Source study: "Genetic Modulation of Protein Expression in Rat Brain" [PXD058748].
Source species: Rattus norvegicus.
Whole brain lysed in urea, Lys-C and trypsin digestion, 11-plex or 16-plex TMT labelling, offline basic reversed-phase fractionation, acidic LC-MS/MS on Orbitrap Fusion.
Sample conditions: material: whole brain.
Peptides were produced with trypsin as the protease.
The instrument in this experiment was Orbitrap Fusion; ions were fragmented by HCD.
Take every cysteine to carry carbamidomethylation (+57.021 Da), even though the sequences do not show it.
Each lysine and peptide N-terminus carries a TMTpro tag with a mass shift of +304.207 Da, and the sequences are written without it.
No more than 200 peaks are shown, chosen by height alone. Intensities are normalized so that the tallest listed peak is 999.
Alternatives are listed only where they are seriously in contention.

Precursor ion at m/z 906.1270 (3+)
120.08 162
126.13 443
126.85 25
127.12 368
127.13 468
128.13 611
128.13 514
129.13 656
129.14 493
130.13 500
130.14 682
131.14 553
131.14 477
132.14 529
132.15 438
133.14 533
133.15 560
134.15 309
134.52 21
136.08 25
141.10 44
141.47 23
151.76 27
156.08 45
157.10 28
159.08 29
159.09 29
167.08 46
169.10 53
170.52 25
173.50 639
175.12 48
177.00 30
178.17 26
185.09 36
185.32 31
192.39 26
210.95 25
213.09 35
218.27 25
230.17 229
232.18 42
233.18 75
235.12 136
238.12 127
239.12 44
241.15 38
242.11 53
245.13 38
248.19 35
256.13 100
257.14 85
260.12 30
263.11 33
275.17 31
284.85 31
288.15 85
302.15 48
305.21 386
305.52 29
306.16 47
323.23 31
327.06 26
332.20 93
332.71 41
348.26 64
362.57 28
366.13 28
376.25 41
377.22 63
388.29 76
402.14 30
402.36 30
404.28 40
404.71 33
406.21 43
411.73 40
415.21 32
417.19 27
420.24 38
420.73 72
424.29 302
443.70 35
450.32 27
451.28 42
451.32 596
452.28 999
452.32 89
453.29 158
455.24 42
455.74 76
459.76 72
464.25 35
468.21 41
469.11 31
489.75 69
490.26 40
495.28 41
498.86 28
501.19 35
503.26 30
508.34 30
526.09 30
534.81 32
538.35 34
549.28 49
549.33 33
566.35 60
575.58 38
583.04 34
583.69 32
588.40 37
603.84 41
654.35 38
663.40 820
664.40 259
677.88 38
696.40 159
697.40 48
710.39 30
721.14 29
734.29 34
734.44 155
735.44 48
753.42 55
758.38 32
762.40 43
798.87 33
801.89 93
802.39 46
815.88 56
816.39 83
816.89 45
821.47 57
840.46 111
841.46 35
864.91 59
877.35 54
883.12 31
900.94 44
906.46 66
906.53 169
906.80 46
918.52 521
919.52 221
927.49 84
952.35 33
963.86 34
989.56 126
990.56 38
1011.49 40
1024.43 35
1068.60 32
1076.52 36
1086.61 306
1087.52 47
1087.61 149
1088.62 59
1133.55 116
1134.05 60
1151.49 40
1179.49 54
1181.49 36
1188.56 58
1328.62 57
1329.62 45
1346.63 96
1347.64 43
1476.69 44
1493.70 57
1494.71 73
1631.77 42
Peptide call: FPFGSSCTGTFHPAPSAPDK 0.99
Elemental formula: C111[13C]14H184N26[15N]4O35S | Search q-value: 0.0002 | Organism: Rattus norvegicus | Neutral mass: 2715.359 Da | Order not shown by the fragments: G9-T10
Fragment annotation: 120.08 is immonium F, 126.13 is tag reporter, 127.12 is tag reporter, 127.13 is tag reporter, 128.13 is tag reporter, 128.13 is tag reporter, 129.13 is tag reporter, 129.14 is tag reporter, 130.13 is tag reporter, 130.14 is tag reporter, 131.14 is tag reporter, 131.14 is tag reporter, 132.14 is tag reporter, 132.15 is tag reporter, 133.14 is tag reporter, 133.15 is tag reporter, 134.15 is tag reporter, 141.10 is PA-CO internal, 157.10 is PS-CO internal, 159.08 is TG internal, 167.08 is PS-H2O internal, 169.10 is PA internal, 185.09 is PS internal, 213.09 is PD internal, 235.12 is HP internal, 238.12 is APS-H2O internal, 239.12 is APS-H2O internal iso1, 242.11 is TGT-H2O internal, 245.13 is PF internal, 256.13 is APS internal, 260.12 is TGT internal, 302.15 is PFG internal, 305.21 is tag ion, 306.16 is HPA internal, 332.20 is y3++, 332.71 is y3++ iso1, 424.29 is a1, 451.32 is y1, 452.28 is b1, 452.32 is y1 iso1, 453.29 is b1 iso1, 459.76 is y6++, 468.21 is PSAPD internal, 495.28 is y7++, 534.81 is y8-H2O++, 549.33 is b2, 566.35 is y2, 663.40 is y3, 664.40 is y3 iso1, 696.40 is b3, 697.40 is b3 iso1, 734.44 is y4, 735.44 is y4 iso1, 753.42 is b4, 815.88 is b12++, 816.39 is b12++ iso1, 816.89 is b12++ iso2, 821.47 is y5, 840.46 is b5, 841.46 is b5 iso1, 918.52 is y6, 919.52 is y6 iso1, 927.49 is b6, 989.56 is y7, 990.56 is y7 iso1, 1068.60 is y8-H2O, 1086.61 is y8, 1087.52 is b7, 1087.61 is y8 iso1, 1088.62 is y8 iso2, 1188.56 is b8, 1328.62 is b10-H2O, 1329.62 is b10-H2O iso1, 1346.63 is b10, 1347.64 is b10 iso1, 1493.70 is b11, 1494.71 is b11 iso1